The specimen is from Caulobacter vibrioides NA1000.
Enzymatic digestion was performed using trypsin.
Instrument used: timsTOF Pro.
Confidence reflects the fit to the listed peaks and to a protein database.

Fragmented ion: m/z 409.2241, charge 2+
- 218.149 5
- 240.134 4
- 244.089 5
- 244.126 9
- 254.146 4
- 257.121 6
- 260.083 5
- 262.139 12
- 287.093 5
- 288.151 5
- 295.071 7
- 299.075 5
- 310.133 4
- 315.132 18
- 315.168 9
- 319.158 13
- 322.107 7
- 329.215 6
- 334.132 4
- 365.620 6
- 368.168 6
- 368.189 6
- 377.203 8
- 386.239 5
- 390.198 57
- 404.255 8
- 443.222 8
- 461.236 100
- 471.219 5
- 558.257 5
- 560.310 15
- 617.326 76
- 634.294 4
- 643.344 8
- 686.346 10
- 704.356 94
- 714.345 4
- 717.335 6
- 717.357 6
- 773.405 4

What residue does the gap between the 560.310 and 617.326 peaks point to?
Gap of 57.016 observed, consistent with residue mass 57.021 for glycine (G).

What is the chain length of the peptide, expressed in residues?
Peptide length = 9 residues.

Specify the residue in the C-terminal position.
Lysine, symbol K.

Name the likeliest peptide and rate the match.
LSGVAAGDK (almost certain)

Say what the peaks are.
262.139 = y2 +DK | 319.158 = y3 +G | 390.198 = y4 +A | 461.236 = y5 +A | 560.310 = y6 +V | 617.326 = y7 +G | 704.356 = y8 +S | 244.126 = y2-H2O | 443.222 = y5-H2O | 686.346 = y8-H2O | 240.134 = b3-H2O | 315.132 = internal AAGD | 315.168 = internal SGVA

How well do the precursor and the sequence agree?
The deviation from the calculated m/z of 409.2243 is -0.6 ppm.